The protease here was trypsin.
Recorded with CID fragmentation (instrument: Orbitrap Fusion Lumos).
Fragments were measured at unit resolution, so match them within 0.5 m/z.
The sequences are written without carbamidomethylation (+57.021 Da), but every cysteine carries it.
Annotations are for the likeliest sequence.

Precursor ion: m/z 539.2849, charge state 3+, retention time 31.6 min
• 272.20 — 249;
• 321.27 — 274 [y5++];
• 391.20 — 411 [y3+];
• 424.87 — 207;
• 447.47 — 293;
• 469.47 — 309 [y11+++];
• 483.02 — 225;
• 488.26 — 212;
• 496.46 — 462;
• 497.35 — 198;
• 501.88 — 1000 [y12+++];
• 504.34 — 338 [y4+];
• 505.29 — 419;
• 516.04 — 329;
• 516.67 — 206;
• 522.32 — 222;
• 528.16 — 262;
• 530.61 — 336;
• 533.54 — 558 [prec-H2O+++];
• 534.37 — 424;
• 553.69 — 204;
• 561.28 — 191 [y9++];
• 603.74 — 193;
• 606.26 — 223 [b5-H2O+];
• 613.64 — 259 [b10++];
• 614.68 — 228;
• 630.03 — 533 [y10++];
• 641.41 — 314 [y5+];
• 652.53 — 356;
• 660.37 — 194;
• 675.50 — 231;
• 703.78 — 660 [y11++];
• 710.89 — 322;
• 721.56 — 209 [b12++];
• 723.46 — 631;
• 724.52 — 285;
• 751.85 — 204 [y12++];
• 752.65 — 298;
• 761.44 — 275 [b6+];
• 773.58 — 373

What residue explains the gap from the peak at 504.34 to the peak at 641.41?
The interval measures 137.07 and matches histidine (H), residue mass 137.06.

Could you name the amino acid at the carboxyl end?
Arginine, symbol R.

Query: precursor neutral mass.
The expression (m/z − 1.00728) × 3 evaluates to 1614.833 Da.

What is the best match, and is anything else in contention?
* LPFHEHLTHLSER - confident